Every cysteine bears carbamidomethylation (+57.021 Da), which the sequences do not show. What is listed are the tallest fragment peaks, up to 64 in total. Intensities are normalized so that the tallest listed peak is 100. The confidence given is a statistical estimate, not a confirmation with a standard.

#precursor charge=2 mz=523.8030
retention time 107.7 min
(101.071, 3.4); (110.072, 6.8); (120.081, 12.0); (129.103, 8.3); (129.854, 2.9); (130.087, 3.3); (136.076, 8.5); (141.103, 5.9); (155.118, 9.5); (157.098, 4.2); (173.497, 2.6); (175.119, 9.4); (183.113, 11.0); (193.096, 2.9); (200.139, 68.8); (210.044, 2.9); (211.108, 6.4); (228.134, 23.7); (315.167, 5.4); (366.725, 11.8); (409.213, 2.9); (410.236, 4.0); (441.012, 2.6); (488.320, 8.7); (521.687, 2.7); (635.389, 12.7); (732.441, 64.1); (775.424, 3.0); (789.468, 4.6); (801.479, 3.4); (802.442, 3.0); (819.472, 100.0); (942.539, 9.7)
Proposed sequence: NISPFTLVR [very high, 99%]
Modified residues: none; Calculated monoisotopic mass: 1045.5920 Da; Mass error: -0.6 ppm; Matched intensity: 77%; Protein match: Cardiolipin-specific deacylase 1, mitochondrial (CLD1, P53264); Protein positions: 289-297; Protein's organism: Saccharomyces cerevisiae
What each peak is: immonium F 120.081 | y1 175.119 | a2 200.139 | b2-NH3 211.108 | b2 228.134 | b3 315.167 | y6++ 366.725 | y7++ 410.236 | y4 488.320 | y5 635.389 | y6 732.441 | y7-NH3 802.442 | y7 819.472

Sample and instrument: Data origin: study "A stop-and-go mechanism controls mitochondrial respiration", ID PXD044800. organism=Saccharomyces cerevisiae. The study asks how assembly of respiratory complex IV and ATP synthase (complex V) is coordinated in yeast mitochondria, identifying the protein Mra1 as a brake on complex IV assembly. Mitochondria from wild-type and knockout yeast were analysed by complexome profiling (blue-native gel slices) and by differential label-free proteomics of triplicate mitochondrial preparations. Experimental condition: material: mitochondria. Proteins were subjected to digestion with trypsin. Spectra from Orbitrap Exploris 480.